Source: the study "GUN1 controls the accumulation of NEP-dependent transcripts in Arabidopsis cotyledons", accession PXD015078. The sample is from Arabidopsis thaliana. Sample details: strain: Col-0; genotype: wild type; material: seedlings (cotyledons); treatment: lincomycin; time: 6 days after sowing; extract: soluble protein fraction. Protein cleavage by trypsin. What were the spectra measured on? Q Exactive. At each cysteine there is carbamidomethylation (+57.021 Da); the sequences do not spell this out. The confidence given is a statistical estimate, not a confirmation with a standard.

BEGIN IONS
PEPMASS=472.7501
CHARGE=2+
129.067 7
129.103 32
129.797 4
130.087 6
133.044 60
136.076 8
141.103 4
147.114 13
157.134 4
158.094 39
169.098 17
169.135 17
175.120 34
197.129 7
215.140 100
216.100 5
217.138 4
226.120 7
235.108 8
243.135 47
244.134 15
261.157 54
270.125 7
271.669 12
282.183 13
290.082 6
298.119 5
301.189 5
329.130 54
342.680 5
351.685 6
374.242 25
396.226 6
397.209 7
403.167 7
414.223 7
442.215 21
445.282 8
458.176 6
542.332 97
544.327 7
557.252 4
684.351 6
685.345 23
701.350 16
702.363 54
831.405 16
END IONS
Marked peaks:
  147.114 y1 +K
  261.157 y2 +N
  374.242 y3 +I
  445.282 y4 +A
  542.332 y5 +P
  271.669 y5++
  702.363 y6 +C
  351.685 y6++
  831.405 y7 +E
  243.135 b2 +LE
  403.167 b3 +C
  129.103 y1-H2O
  130.087 y1-NH3
  215.140 a2
  141.103 int PA-CO
  169.098 int PA
  282.183 int PAI
  290.082 int EC
  329.130 int CPA
  396.226 int PAIN
  442.215 int CPAI
  458.176 int ECPA
  133.044 C(cam) immonium
Peptide matches:
1. LECPAINK [almost certain, 99%]
PTMs: only the fixed ones | Monoisotopic mass: 943.4797 Da | Precursor mass error: +6.3 ppm | Bond coverage: 7 of 7 | Neutral mass: 943.486 Da